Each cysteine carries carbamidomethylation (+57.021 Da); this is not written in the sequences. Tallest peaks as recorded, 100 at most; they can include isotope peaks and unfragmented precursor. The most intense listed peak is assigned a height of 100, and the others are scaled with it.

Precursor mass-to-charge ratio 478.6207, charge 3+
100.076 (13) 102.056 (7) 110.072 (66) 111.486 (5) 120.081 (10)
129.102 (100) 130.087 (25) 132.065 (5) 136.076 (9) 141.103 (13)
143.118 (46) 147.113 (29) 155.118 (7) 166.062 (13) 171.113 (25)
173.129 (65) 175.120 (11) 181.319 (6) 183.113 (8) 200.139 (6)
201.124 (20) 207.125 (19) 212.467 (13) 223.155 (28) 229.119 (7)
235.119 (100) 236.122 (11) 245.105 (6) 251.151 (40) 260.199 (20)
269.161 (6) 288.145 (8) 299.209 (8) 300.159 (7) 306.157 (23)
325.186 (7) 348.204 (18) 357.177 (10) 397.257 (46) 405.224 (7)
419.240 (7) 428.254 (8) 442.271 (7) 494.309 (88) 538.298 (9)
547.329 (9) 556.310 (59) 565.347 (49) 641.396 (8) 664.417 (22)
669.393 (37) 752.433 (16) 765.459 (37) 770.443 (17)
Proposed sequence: KAVEAGLTVAPHIK [almost certain, 99%]
Formula: C65H112N18O18
Theoretical neutral mass: 1432.8402 Da
Precursor mass error: +0.0 ppm
Intensity explained: 89%
Bonds covered: 11 of 13
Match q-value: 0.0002
From protein: Aconitate hydratase (acnA, Q0K8F1)
Protein positions: 454-467
Organism: Cupriavidus necator
Neutral mass: 1432.840 Da
Ion assignments: 235.119 internal PH; 129.102 y1-H2O; 494.309 y4; 110.072 imm H; 173.129 internal TV-CO; 556.310 b6; 565.347 y5; 143.118 internal AV-CO; 397.257 y3; 251.151 internal HI; 765.459 y7; 669.393 b7; 147.113 y1; 223.155 internal HI-CO; 130.087 y1-NH3; 171.113 internal AV; 306.157 internal APH; 664.417 y6; 201.124 internal TV; 260.199 y2; 207.125 internal PH-CO; 348.204 internal PHI; 770.443 b8; 752.433 b8-H2O; 141.103 b3-H2O 2+; 236.122 internal PH M+1; 357.177 internal VEAG; 538.298 b6-H2O; 183.113 b2-NH3; 428.254 b4; 299.209 b3; 641.396 a7; 405.224 internal VAPH; 102.056 imm E; 229.119 internal VE; 300.159 internal AVE; 419.240 internal APHI; 200.139 b2

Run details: Taxon: Cupriavidus necator H16. Sample conditions: strain: Re2058/pCB113 (derived from H16); material: promoter pull-down eluate from crude protein extract; medium: mineral salts medium with canola oil and urea; treatment: promoter DNA pull-down. The peptides come from proteins digested with trypsin. Mass spectrometer used: Q Exactive HF. Charge deconvolution was applied to those fragments whose charge was readable.